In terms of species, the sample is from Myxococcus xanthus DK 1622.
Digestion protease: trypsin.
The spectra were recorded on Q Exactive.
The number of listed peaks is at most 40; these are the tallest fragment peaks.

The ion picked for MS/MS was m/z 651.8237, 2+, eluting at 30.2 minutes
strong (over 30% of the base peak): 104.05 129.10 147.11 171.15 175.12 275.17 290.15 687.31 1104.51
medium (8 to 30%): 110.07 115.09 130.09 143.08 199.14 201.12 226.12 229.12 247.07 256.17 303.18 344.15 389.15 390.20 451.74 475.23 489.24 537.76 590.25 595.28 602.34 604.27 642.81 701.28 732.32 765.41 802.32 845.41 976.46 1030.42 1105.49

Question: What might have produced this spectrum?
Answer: LDGDHYVLN[+0.9840]GAK
Confidence: 99%

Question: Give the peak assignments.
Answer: 110.07 H immonium, 129.10 y1-18, 130.09 y1-17, 147.11 y1, 201.12 a2, 229.12 b2, 275.17 y3, 390.20 y4, 451.74 y8^2+, 537.76 y10^2+, 595.28 y11^2+, 602.34 y6, 642.81 p-18^2+, 701.28 b6, 765.41 y7

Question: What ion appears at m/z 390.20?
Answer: mz=390.20; ion=y4; description=the last 4 residues (NGAK), charge 1+